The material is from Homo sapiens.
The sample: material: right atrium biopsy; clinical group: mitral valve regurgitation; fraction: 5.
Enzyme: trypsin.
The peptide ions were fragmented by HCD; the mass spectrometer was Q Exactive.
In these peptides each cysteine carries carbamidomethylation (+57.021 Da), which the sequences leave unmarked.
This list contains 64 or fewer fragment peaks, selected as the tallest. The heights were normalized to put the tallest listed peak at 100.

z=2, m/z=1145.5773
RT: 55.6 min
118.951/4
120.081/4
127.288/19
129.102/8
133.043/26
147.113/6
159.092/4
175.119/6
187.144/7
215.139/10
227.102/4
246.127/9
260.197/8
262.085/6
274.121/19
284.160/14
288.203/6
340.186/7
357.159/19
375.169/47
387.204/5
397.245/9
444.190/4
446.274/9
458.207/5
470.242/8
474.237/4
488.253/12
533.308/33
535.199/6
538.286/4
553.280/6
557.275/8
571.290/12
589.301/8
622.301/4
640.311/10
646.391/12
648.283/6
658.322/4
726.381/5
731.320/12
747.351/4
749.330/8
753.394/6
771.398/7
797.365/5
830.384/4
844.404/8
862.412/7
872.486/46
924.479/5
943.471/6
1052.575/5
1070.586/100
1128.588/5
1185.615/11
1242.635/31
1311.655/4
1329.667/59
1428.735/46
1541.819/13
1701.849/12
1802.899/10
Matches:
1. TLCLTCIVSGDPTPEISWLK - confident, 99%
Mods: only the fixed ones; Bond coverage: 16 of 19; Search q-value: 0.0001; Taxon: Homo sapiens
Fragment matches:
- y1, 147.113
- y2, 260.197
- y3, 446.274
- y4, 533.308
- y5, 646.391
- y7, 872.486
- y9, 1070.586
- y10, 1185.615
- y11, 1242.635
- y12, 1329.667
- y13, 1428.735
- y14, 1541.819
- y15, 1701.849
- y16, 1802.899
- b2, 215.139
- b3, 375.169
- b4, 488.253
- b5, 589.301
- b6, 749.330
- b7, 862.412
- y1-H2O, 129.102
- y9-H2O, 1052.575
- y12-H2O, 1311.655
- b3-H2O, 357.159
- b4-H2O, 470.242
- b5-H2O, 571.290
- b6-H2O, 731.320
- b7-H2O, 844.404
- b8-H2O, 943.471
- a2, 187.144
- int(PE), 227.102
- int(LC-CO), 246.127
- int(TC), 262.085
- int(LC), 274.121
- int(PEI), 340.186
- int(LCL), 387.204
- int(TCIV), 474.237
- int(CLTC), 535.199
- int(PTPEI), 538.286
- int(PEISWL), 726.381
- immonium C(cam), 133.043
- immonium W, 159.092